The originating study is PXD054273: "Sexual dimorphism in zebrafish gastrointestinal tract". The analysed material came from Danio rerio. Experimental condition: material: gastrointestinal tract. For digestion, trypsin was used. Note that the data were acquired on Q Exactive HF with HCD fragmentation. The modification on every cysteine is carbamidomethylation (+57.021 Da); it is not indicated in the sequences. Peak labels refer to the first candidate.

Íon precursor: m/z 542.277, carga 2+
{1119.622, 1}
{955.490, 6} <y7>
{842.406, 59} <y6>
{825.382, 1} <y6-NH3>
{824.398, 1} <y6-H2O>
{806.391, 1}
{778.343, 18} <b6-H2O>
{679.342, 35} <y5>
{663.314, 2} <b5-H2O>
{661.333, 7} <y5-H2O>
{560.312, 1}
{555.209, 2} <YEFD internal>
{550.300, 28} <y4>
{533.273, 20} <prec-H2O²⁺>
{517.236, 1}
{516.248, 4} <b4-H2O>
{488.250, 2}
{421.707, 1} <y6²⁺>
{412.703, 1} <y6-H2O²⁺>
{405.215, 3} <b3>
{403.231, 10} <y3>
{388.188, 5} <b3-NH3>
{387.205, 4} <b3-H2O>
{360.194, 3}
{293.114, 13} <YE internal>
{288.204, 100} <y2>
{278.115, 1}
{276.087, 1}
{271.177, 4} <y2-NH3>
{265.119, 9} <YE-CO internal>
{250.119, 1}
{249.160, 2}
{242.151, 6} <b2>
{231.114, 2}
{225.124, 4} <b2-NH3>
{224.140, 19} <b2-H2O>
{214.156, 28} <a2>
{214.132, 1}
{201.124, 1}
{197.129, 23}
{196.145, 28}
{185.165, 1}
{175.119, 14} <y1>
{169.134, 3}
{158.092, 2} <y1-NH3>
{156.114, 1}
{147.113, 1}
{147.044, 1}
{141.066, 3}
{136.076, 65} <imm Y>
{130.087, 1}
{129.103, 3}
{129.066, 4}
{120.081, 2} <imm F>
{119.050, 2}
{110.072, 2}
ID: QLYEFDIR
Certainty: 0.99
Mods: none
Molecular formula: C50H74N12O15
Theoretical neutral mass: 1082.5397 Da
Explained intensity: 84%
Backbone bonds with an ion: 7 of 7
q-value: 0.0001